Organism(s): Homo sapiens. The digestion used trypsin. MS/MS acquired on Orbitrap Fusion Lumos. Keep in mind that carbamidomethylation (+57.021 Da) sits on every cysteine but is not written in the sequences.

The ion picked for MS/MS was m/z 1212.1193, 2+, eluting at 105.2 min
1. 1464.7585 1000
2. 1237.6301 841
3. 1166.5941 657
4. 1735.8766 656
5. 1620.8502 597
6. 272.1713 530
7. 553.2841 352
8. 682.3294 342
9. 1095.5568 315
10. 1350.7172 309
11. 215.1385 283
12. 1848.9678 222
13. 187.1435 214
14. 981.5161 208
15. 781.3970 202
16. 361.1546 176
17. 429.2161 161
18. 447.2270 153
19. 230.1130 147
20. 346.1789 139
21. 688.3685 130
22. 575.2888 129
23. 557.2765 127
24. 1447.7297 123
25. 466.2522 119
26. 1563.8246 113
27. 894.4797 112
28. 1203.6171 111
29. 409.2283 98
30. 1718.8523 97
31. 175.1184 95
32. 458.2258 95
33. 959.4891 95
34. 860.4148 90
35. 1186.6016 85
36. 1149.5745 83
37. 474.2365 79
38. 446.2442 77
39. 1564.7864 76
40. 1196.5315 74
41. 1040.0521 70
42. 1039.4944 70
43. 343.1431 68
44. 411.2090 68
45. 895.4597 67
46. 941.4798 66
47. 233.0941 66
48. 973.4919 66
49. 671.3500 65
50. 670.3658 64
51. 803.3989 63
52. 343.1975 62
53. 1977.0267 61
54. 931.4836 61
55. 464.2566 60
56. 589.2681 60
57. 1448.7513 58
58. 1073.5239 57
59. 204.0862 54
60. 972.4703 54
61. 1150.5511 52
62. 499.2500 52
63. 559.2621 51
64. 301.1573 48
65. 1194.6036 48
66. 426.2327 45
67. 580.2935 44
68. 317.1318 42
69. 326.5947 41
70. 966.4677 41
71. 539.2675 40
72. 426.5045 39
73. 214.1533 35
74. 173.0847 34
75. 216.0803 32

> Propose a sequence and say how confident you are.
{"TLMTQIDGVNLAANSLVESGHPR": "99%"}

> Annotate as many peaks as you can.
y14 1464.7585
y12 1237.6301
y11 1166.5941
y17 1735.8766
y16 1620.8502
y2 272.1713
y5 553.2841
y6 682.3294
y10 1095.5568
y13 1350.7172
b2 215.1385
y18 1848.9678
a2 187.1435
y9 981.5161
y7 781.3970
int MTQ 361.1546
b4-H2O 429.2161
b4 447.2270
int TQ 230.1130
b3 346.1789
b6 688.3685
b5 575.2888
b5-H2O 557.2765
y14-NH3 1447.7297
y4 466.2522
y15 1563.8246
y8 894.4797
precursor-NH3^2 1203.6171
y3 409.2283
y17-NH3 1718.8523
y1 175.1184
int TQID 458.2258
b9 959.4891
b8 860.4148
b11 1186.6016
y11-NH3 1149.5745
int LMTQ 474.2365
int MTQ-H2O 343.1431
b9-H2O 941.4798
int MT 233.0941
b6-NH3 671.3500
b6-H2O 670.3658
b7 803.3989
int TQI 343.1975
y19 1977.0267
b10 1073.5239

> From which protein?
Spectrin beta chain, erythrocytic (SPTB, P11277), residues 899 to 921.